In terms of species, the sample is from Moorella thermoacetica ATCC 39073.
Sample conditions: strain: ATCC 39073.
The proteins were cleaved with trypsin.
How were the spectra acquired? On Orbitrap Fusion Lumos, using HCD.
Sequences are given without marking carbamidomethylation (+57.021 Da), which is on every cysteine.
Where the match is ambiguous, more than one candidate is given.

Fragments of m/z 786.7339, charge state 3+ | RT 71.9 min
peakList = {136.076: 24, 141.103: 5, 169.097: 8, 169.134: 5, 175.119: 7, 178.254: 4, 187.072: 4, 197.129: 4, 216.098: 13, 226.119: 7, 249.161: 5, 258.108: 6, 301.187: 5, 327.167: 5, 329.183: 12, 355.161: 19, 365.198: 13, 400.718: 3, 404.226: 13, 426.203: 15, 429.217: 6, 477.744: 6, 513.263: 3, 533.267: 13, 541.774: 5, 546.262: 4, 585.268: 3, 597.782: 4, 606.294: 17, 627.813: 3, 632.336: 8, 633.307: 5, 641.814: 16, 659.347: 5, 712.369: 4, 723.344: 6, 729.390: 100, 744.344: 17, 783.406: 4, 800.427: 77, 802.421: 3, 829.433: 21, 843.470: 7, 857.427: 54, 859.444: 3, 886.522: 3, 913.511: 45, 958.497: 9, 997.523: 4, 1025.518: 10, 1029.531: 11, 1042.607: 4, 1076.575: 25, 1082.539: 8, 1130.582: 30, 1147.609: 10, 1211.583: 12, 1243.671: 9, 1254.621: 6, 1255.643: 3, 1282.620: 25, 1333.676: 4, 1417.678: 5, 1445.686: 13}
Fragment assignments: [(175.119, "y1"), (404.226, "y4"), (533.267, "y5"), (632.336, "y6"), (729.390, "y7"), (365.198, "y7 2+"), (800.427, "y8"), (400.718, "y8 2+"), (913.511, "y9"), (1076.575, "y10"), (1147.609, "y11"), (1333.676, "y13"), (744.344, "b7"), (857.427, "b8"), (429.217, "b8 2+"), (477.744, "b9 2+"), (1025.518, "b10"), (513.263, "b10 2+"), (1082.539, "b11"), (541.774, "b11 2+"), (1211.583, "b12"), (606.294, "b12 2+"), (1282.620, "b13"), (641.814, "b13 2+"), (1445.686, "b14"), (723.344, "b14 2+"), (712.369, "y7-NH3"), (783.406, "y8-NH3"), (1130.582, "y11-NH3"), (597.782, "b12-NH3 2+"), (829.433, "a8"), (997.523, "a10"), (1254.621, "a13"), (141.103, "internal PA-CO"), (169.097, "internal PA"), (169.134, "internal PV-CO"), (187.072, "internal GE"), (197.129, "internal PV"), (226.119, "internal PAG"), (258.108, "internal AGE"), (355.161, "internal PAGE"), (136.076, "imm Y")]
First choice: RPGDFGNLPAGEAYIAPVEGTAR (99%)
Precursor error: +1.5 ppm
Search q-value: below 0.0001
Source protein: 2,5-dihydroxypyridine 5,6-dioxygenase (Moth_2293, Q2RG59)
Protein's organism: Moorella thermoacetica
Observed mass: 2357.180 Da
Residues whose order the peaks leave open: R1-N7, G20-A22
Another precursor seems to contribute: SGALITADLALEQNR (2+), giving b3 216.098, b4 329.183, y4 546.262, y5 659.347, y7 843.470, y8 958.497, y9 1029.531, y11 1243.671